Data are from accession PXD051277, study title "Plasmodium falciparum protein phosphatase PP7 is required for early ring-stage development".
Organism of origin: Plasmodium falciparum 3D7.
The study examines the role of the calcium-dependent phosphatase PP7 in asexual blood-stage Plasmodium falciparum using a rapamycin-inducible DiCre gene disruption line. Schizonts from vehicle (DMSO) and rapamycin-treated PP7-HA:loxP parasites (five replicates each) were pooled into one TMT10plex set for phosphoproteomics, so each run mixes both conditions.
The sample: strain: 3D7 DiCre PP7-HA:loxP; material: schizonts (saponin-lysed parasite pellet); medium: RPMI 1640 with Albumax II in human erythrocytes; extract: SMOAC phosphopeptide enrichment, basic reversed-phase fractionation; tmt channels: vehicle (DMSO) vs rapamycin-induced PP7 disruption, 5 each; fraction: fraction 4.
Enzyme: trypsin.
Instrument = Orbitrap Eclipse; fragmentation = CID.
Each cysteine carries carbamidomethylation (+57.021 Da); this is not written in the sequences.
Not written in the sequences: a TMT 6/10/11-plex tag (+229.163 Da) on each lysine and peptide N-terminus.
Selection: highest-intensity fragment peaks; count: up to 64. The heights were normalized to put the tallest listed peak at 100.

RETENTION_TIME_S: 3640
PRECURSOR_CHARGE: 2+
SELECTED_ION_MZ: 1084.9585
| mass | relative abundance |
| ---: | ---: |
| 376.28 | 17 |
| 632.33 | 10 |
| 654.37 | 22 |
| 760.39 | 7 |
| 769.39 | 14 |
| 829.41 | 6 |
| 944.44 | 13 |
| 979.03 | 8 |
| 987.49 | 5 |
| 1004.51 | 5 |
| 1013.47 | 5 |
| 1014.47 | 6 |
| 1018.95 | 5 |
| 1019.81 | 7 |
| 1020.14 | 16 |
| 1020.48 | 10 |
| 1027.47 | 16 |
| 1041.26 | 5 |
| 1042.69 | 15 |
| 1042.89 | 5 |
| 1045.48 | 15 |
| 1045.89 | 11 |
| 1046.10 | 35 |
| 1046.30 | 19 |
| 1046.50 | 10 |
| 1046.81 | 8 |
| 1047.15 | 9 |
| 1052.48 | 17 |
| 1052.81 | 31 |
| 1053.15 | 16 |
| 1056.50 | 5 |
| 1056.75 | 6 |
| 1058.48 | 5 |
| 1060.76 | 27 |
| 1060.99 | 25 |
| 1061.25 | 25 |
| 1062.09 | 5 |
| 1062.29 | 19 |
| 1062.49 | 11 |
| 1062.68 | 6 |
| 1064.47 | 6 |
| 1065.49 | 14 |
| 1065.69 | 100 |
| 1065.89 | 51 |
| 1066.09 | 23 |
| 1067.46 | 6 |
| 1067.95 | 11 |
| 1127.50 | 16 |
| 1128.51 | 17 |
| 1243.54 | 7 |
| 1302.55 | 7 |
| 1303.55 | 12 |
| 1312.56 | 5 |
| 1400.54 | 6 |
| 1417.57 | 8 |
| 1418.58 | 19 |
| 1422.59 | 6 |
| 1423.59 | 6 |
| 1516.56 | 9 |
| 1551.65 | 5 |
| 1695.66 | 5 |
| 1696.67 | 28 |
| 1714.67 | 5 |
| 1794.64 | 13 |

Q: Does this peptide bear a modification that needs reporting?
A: Yes - phosphorylation on S5.

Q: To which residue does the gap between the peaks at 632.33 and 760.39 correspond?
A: Observed difference: 128.06. Matching residue: glutamine (Q). Residue mass: 128.06.

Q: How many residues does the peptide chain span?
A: Residues: 13.

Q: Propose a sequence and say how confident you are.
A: CIEQS(ph)DNEDDYDK (0.99)

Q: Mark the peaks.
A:
m/z 376.28: y(1)
m/z 632.33: b(3)
m/z 654.37: y(3)
m/z 760.39: b(4)
m/z 769.39: y(4)
m/z 829.41: b(5)-H3PO4
m/z 944.44: b(6)-H3PO4
m/z 1013.47: y(6)
m/z 1014.47: y(6) M+1
m/z 1058.48: b(7)-H3PO4
m/z 1127.50: y(7)
m/z 1128.51: y(7) M+1
m/z 1302.55: b(9)-H3PO4
m/z 1400.54: b(9)
m/z 1417.57: b(10)-H3PO4
m/z 1695.66: b(12)-H3PO4

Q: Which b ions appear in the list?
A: b3, b4 and b9.

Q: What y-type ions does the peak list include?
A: y1, y3, y4, y6 and y7.

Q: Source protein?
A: Nucleoporin NUP637, putative (PF3D7_0609000, C6KST7), residues 4680 to 4692.

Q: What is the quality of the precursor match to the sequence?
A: Using the theoretical m/z of 1084.9584, one obtains an error of +0.1 ppm.